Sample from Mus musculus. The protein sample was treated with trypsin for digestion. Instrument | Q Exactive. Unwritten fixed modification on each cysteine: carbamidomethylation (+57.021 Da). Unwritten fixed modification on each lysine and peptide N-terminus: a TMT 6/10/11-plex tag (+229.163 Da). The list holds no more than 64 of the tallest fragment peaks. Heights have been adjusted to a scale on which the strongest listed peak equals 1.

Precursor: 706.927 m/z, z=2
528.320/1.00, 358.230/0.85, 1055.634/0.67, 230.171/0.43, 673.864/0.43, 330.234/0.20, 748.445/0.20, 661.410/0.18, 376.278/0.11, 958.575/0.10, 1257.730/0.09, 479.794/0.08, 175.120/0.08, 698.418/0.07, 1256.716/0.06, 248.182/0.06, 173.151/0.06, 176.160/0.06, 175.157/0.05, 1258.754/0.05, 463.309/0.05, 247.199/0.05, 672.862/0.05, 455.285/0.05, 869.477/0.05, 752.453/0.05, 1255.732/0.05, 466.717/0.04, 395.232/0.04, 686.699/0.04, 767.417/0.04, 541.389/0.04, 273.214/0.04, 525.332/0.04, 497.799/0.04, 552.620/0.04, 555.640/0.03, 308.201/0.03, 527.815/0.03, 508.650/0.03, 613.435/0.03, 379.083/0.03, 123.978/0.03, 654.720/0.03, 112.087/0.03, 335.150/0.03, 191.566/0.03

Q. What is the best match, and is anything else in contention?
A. QPPISPTSK (near certain)

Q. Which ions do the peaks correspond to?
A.
230.171 cleaved tag
308.201 int(PPI)
330.234 a1
358.230 b1
376.278 y1
395.232 int(PPIS)
455.285 b2
463.309 y2
479.794 y7²⁺
528.320 y8²⁺
661.410 y4
698.418 precursor-NH3²⁺
748.445 y5
752.453 b5
958.575 y7
1055.634 y8

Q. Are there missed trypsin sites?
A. None.

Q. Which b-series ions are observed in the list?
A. b1, b2 and b5.

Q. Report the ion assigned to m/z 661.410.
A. Identity of m/z 661.410: y4 - the last 4 residues (PTSK), charge 1+.